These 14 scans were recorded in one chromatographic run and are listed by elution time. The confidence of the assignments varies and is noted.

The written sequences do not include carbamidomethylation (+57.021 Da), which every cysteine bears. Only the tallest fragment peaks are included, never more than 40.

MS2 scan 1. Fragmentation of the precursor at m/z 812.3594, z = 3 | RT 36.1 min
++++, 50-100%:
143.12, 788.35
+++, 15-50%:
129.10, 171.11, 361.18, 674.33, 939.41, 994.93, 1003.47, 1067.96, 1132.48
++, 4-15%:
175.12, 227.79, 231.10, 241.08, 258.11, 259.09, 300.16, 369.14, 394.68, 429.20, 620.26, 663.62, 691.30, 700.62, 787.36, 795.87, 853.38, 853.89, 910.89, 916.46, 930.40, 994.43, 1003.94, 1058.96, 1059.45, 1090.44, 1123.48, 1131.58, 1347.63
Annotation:
- 143.12: a_2
- 171.11: b_2
- 175.12: y_1
- 231.10: internal-EE-CO
- 241.08: internal-EE-H2O
- 258.11: internal-EQ
- 259.09: internal-EE
- 300.16: b_3
- 361.18: y_3
- 394.68: y_8²⁺
- 429.20: b_4
- 620.26: y_6
- 674.33: y_13²⁺
- 691.30: y_7
- 787.36: y_15-NH3²⁺
- 788.35: y_8
- 795.87: y_15²⁺
- 853.38: y_16²⁺
- 910.89: y_17²⁺
- 916.46: y_9
- 930.40: y_18-H2O²⁺
- 939.41: y_18²⁺
- 994.43: y_19-H2O²⁺
- 994.93: y_19-NH3²⁺
- 1003.47: y_10
- 1058.96: y_20-H2O²⁺
- 1059.45: y_20-NH3²⁺
- 1067.96: y_20²⁺
- 1123.48: y_21-H2O²⁺
- 1131.58: y_11
- 1132.48: y_21²⁺
- 1347.63: y_13
Top candidate: AVEEQGDDQDSEKSKPAGSDGER with an M+1 precursor (99%)
PTMs: none | Protein: Heterogeneous nuclear ribonucleoprotein U-like protein 2 (Hnrnpul2, Q00PI9) | Residues: 173-195 | Residues whose order the peaks leave open: A1-V2, Q9-D10, S11-E12, G18-D20, G21-E22

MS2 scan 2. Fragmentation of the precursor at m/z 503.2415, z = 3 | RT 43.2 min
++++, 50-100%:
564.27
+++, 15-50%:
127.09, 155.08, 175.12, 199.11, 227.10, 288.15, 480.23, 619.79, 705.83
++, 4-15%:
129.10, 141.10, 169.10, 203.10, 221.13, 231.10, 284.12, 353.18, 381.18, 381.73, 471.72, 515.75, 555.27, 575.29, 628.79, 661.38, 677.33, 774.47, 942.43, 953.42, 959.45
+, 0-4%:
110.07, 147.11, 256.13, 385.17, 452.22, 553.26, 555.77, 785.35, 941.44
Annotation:
- 127.09: a_2
- 141.10: internal-PA-CO
- 155.08: b_2
- 169.10: internal-PA
- 175.12: y_1
- 199.11: internal-PE-CO
- 227.10: internal-PE
- 284.12: internal-GPE
- 288.15: y_4²⁺
- 353.18: a_4
- 381.18: b_4
- 385.17: internal-PATD
- 471.72: y_8-NH3²⁺
- 480.23: y_8²⁺
- 515.75: y_9²⁺
- 553.26: internal-PAPATD
- 555.27: y_10-H2O²⁺
- 555.77: y_10-NH3²⁺
- 564.27: y_10²⁺
- 575.29: y_4
- 619.79: y_11-H2O²⁺
- 628.79: y_11²⁺
- 677.33: y_12²⁺
- 705.83: y_13²⁺
- 941.44: y_8-H2O
- 942.43: y_8-NH3
- 959.45: y_8
Top candidate: PGPEPAPATDERDR (99%)
PTMs: none | Protein: Plectin (Plec, Q9QXS1) | Residues: 172-185 | Residues whose order the peaks leave open: P7-D10, E11-D13

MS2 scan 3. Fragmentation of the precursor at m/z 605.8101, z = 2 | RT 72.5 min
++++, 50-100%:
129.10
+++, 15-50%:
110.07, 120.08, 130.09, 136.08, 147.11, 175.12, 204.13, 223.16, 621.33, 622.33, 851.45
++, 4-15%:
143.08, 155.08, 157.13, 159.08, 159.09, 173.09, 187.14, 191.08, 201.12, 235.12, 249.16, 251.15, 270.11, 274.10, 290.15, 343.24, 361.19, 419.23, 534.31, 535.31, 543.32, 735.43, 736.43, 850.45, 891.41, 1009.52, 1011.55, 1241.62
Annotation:
- 129.10: y_1-H2O
- 130.09: y_1-NH3
- 147.11: y_1
- 159.08: b_2
- 270.11: b_3-H2O
- 535.31: y_5
Top candidate: ASECKVLSTSK with an M+1 precursor (75%)

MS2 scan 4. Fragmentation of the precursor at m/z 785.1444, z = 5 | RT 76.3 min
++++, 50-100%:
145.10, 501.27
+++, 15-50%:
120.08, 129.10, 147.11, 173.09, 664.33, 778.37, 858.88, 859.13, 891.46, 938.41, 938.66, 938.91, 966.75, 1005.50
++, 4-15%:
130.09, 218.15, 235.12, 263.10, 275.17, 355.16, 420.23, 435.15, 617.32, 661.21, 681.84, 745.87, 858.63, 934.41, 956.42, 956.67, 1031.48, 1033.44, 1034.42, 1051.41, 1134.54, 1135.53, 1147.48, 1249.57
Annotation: no ion series assigned
Top candidate: no reliable match

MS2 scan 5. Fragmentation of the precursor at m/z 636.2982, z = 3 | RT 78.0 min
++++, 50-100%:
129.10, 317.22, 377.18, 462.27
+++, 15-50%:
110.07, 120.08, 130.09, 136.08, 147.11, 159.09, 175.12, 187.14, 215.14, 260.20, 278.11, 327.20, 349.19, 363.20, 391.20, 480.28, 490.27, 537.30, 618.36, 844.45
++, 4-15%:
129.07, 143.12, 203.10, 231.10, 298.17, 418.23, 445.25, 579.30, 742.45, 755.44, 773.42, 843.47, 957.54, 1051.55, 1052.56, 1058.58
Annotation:
- 120.08: immonium F
- 129.10: y_1-H2O
- 130.09: y_1-NH3
- 147.11: y_1
- 159.09: immonium W
- 418.23: y_4
- 742.45: y_7
Top candidate: QCDWFQGDQPVKN[Deamidated]GVK (55%)

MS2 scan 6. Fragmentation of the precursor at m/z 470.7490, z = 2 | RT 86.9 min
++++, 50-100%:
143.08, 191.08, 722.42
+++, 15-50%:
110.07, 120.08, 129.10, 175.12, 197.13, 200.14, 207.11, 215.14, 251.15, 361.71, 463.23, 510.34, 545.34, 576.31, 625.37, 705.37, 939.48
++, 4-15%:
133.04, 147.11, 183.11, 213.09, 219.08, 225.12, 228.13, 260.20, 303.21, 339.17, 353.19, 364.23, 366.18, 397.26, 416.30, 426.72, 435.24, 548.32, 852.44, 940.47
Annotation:
- 110.07: immonium H
- 129.10: y_1-H2O
- 147.11: y_1
- 191.08: a_2
- 219.08: b_2
- 260.20: y_2
- 361.71: y_6²⁺
- 364.23: internal-LHL
- 366.18: internal-DLH
- 397.26: y_3
- 463.23: internal-PDLH
- 510.34: y_4
- 576.31: internal-PDLHL
- 625.37: y_5
- 722.42: y_6
Top candidate: SMPDLHLK (99%)
PTMs: none | Protein: AHNAK nucleoprotein (Ahnak, E9Q616) | Residues whose order the peaks leave open: S1-M2

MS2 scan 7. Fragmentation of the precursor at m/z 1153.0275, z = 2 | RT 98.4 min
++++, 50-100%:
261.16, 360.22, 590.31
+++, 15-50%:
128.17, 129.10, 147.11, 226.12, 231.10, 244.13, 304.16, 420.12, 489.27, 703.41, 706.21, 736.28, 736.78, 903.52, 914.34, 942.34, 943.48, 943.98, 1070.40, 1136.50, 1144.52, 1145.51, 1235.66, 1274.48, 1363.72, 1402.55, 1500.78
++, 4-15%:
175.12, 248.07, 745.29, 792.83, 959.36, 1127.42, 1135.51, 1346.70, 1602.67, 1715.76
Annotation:
- 129.10: y_1-H2O
- 147.11: y_1
- 231.10: internal-TE
- 244.13: y_2-NH3
- 248.07: b_2
- 261.16: y_2
- 360.22: y_3
- 420.12: b_4
- 489.27: y_4
- 590.31: y_5
- 706.21: b_8
- 736.28: b_15-H2O²⁺
- 736.78: b_15-NH3²⁺
- 745.29: b_15²⁺
- 792.83: b_16-H2O²⁺
- 903.52: y_8
- 914.34: a_10
- 942.34: b_10
- 943.48: y_18²⁺
- 943.98: y_18²⁺ iso1
- 1070.40: b_11
- 1127.42: b_12
- 1144.52: parent-NH3²⁺
- 1235.66: y_11
- 1274.48: b_13
- 1346.70: y_12-NH3
- 1363.72: y_12
- 1402.55: b_14
- 1500.78: y_13
- 1602.67: b_16
- 1715.76: b_17
Top candidate: CSGN[Deamidated]GGGDVHQGFQSLLTEVNK (98%)
PTMs: deamidation on N4 | Residues whose order the peaks leave open: C1-S2, G3-N4, G5-D8

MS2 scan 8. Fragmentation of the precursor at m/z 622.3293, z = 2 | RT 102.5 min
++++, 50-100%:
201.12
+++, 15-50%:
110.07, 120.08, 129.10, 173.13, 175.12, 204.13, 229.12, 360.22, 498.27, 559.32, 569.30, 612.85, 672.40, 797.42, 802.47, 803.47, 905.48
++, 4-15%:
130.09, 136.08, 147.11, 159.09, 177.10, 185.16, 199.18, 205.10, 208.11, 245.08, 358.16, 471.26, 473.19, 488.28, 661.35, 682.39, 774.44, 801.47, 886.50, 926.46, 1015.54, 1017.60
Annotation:
- 129.10: y_1-H2O
- 130.09: y_1-NH3
- 147.11: y_1
- 201.12: a_2
- 204.13: y_2
- 229.12: b_2
- 245.08: internal-ED
- 358.16: b_3
- 360.22: y_4
- 471.26: y_5-NH3
- 473.19: b_4
- 488.28: y_5
- 559.32: y_6
- 672.40: y_7
- 886.50: y_9
- 1015.54: y_10
Top candidate: N[Deamidated]IEDVIAQGVGK (98%)
PTMs: deamidation on N1 | Residues whose order the peaks leave open: N1-I2, G9-V10

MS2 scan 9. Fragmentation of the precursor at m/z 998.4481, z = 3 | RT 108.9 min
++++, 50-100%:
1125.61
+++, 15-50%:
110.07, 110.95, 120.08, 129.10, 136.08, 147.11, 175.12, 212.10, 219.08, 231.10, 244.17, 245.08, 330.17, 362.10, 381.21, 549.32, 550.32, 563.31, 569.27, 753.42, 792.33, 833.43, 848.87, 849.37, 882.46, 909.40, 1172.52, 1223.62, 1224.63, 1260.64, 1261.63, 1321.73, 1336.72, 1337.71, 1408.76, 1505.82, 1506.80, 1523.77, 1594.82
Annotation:
- 110.07: immonium H
- 129.10: y_1-H2O
- 136.08: immonium Y
- 147.11: y_1
- 212.10: b_4-NH3²⁺
- 569.27: y_4
- 792.33: b_13²⁺
- 848.87: b_14²⁺
- 849.37: b_14²⁺ iso1
- 909.40: y_7
- 1172.52: b_10
Top candidate: ARPDDLMNMQHCNLLCLPENYQMK with an M+2 precursor (85%)
PTMs: only the fixed ones | Residues whose order the peaks leave open: A1-Q10, H11-N13, L15-L17, P18-N20, Y21-M23

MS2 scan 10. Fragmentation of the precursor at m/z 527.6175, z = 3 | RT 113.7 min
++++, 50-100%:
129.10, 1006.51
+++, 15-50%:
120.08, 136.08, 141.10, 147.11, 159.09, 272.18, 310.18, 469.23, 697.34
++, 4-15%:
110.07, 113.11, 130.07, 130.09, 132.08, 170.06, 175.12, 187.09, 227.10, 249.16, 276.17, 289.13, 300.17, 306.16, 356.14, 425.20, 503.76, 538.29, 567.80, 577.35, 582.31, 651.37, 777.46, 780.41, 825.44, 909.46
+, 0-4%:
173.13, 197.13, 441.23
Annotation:
- 120.08: immonium F
- 129.10: y_1-H2O
- 130.09: y_1-NH3
- 136.08: immonium Y
- 147.11: y_1
- 159.09: immonium W
- 227.10: internal-PE
- 272.18: a_2
- 276.17: internal-FK
- 300.17: b_2
- 310.18: y_2
- 356.14: internal-PEE
- 425.20: y_3
- 469.23: internal-PEEL
- 503.76: y_8²⁺
- 538.29: y_4
- 567.80: y_9²⁺
- 582.31: internal-PEELI
- 651.37: y_5
- 697.34: internal-PEELID
- 780.41: y_6
- 909.46: y_7
- 1006.51: y_8
Top candidate: LWFKPEELIDYK (98%)
PTMs: none | Residues whose order the peaks leave open: L1-W2

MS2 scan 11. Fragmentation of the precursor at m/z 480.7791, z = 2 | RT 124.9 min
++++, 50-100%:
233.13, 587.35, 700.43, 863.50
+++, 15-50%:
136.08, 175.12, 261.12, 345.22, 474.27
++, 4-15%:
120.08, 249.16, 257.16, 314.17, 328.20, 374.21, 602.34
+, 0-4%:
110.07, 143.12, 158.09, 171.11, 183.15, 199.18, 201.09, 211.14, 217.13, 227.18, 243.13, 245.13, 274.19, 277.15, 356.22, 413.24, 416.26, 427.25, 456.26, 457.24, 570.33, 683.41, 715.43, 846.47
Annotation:
- 136.08: immonium Y
- 143.12: internal-AV-CO
- 158.09: y_1-NH3
- 171.11: internal-AV
- 175.12: y_1
- 199.18: internal-LI-CO
- 201.09: internal-EA
- 227.18: internal-LI
- 233.13: a_2
- 243.13: internal-IE
- 249.16: internal-YL-CO
- 257.16: y_2-NH3
- 261.12: b_2
- 274.19: y_2
- 277.15: internal-YL
- 314.17: internal-IEA
- 328.20: y_3-NH3
- 345.22: y_3
- 356.22: internal-LIE
- 374.21: b_3
- 413.24: internal-IEAV
- 427.25: internal-LIEA
- 456.26: y_4-H2O
- 457.24: y_4-NH3
- 474.27: y_4
- 570.33: y_5-NH3
- 587.35: y_5
- 683.41: y_6-NH3
- 700.43: y_6
- 846.47: y_7-NH3
- 863.50: y_7
Top candidate: PYLIEAVR (95%)
PTMs: none | Residues whose order the peaks leave open: none

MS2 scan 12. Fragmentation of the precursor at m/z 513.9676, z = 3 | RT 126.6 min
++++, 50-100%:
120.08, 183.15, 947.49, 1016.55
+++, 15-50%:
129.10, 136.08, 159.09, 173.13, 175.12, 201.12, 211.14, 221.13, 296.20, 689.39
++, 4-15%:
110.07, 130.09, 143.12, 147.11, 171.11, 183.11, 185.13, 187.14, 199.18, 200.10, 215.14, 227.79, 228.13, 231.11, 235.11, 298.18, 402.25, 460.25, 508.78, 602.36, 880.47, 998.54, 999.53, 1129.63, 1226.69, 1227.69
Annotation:
- 120.08: immonium F
- 173.13: a_2
- 175.12: y_1
- 183.11: b_2-H2O
- 183.15: internal-LP-CO
- 201.12: b_2
- 211.14: internal-LP
- 228.13: internal-LN
- 231.11: internal-T[Dehydrated]F
- 235.11: internal-FS
- 296.20: b_3-H2O
- 298.18: internal-SLP
- 402.25: y_3
- 460.25: y_8²⁺
- 508.78: y_9²⁺
- 602.36: y_5
- 689.39: y_6
- 998.54: y_9-H2O
- 999.53: y_9-NH3
- 1016.55: y_9
- 1129.63: y_10
- 1226.69: y_11
- 1227.69: y_11 iso1
Top candidate: ISLPLPT[Dehydrated]FSSLNLR (90%)
PTMs: dehydration on T7 | Protein: Vimentin (Vim, P20152) | Residues: 411-424 | Residues whose order the peaks leave open: I1-S2, T7-F8, S10-L11, N12-L13

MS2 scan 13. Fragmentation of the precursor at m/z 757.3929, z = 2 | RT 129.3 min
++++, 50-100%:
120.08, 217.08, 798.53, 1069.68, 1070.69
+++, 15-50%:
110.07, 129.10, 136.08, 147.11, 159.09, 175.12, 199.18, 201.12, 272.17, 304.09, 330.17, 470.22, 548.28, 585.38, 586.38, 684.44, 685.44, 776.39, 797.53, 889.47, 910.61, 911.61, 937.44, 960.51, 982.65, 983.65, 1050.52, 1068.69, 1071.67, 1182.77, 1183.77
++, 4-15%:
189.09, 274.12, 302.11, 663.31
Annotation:
- 110.07: immonium H
- 120.08: immonium F
- 175.12: y_1
- 272.17: y_2
- 548.28: y_4
- 937.44: y_9
- 1050.52: y_10
Top candidate: AALAHISGASSFEPR (60%)

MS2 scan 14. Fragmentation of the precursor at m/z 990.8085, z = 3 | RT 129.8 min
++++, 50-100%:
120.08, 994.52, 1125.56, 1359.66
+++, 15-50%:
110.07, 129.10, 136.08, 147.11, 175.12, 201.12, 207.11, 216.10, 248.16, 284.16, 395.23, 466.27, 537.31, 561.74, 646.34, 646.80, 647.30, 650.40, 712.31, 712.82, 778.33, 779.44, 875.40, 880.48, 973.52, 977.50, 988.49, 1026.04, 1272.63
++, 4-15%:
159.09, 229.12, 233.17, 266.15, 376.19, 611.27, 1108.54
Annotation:
- 110.07: immonium H
- 175.12: y_1
- 561.74: b_10²⁺
- 646.34: y_6
- 646.80: b_12²⁺
- 647.30: b_12²⁺ iso1
- 712.31: b_13²⁺
- 712.82: b_13²⁺ iso1
- 875.40: y_8
- 988.49: y_9
Top candidate: TDHSTTIDHNVAMMLAQLINDGSPMVR with an M+3 precursor (85%)
PTMs: none | Protein: Regulatory-associated protein of mTOR (Rptor, Q8K4Q0) | Residues: 634-660 | Residues whose order the peaks leave open: T1-N10, V11-A12, M14-L18, N20-D21, G22-V26

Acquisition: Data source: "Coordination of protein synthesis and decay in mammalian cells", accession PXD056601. This sample is of Mus musculus origin. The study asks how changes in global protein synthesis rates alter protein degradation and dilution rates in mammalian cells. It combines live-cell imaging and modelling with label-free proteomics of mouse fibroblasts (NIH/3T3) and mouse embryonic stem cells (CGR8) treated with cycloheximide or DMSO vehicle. The digesting enzyme was trypsin. Mass spectrometer Orbitrap Exploris 480, fragmentation HCD.